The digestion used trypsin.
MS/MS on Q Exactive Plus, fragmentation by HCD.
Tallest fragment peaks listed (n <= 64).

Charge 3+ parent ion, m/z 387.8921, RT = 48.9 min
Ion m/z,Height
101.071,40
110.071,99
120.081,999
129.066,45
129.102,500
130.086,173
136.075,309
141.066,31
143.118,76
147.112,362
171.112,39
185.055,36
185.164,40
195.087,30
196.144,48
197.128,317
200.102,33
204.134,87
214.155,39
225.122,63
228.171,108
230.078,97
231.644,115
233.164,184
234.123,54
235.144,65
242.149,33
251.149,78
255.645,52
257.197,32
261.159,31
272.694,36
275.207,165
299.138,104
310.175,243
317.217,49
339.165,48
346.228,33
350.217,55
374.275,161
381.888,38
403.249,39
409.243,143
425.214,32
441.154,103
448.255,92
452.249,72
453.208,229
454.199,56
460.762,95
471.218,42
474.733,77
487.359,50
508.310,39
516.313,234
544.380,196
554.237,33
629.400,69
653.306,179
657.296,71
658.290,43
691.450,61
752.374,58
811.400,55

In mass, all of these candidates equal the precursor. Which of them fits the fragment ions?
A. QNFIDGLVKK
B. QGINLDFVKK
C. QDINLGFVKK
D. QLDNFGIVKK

Candidate D. How many b and y ions does each candidate match? 6 for A, 3 for B, 7 for C and 12 for D.

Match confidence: very strong
Labelled peaks: y1 = 147.112, y2 = 275.207, y3 = 374.275, y4 = 487.359, y5 = 544.380, y5^2 = 272.694, y6 = 691.450, y6^2 = 346.228, y7^2 = 403.249, y8^2 = 460.762, b2 = 242.149, b4 = 471.218, y1-H2O = 129.102, y1-NH3 = 130.086, y2-H2O = 257.197, y8-NH3^2 = 452.249, b2-NH3 = 225.122, b3-H2O = 339.165, b4-H2O = 453.208, b6-H2O = 657.296, a1 = 101.071, a2 = 214.155, precursor-H2O^3 = 381.888, internal-GI-CO = 143.118, internal-GI = 171.112, internal-VK = 228.171, internal-DN = 230.078, immonium F = 120.081